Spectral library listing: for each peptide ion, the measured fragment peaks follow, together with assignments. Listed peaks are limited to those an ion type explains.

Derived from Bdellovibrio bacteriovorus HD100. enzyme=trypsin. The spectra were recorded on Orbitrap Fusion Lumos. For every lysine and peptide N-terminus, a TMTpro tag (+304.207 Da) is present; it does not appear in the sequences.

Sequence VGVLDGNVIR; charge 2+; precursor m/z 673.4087
175.118 254 y1
271.175 47 y2-NH3
288.202 42 y2
305.214 132 cleaved tag
376.287 95 a1
404.281 214 b1
558.334 999 y5
560.371 149 b3
786.446 62 y7
788.483 172 b5
845.507 58 b6
942.533 233 y9
959.542 162 b7
1030.623 41 a8
1058.620 67 b8
Match confidence: 99%

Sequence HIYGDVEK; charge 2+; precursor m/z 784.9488
305.214 421 cleaved tag
442.271 999 b1
451.321 592 y1
555.356 570 b2
679.430 478 y3
718.417 353 b3
794.459 224 y4
890.469 564 b5
989.533 292 b6
1014.538 514 y6
1127.625 305 y7
Match confidence: 99%

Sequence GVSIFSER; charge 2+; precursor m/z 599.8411
305.214 235 cleaved tag
362.235 204 b1
374.166 296 y3-NH3
391.193 186 y3
433.309 154 a2
461.303 345 b2
521.234 243 y4-NH3
530.325 230 b3-H2O
538.265 228 y4
548.332 812 b3
633.422 222 a4
643.407 147 b4-H2O
651.347 172 y5
661.419 999 b4
738.380 303 y6
780.493 101 a5
808.489 402 b5
837.442 122 y7
877.514 110 b6-H2O
895.520 250 b6
Match confidence: 99%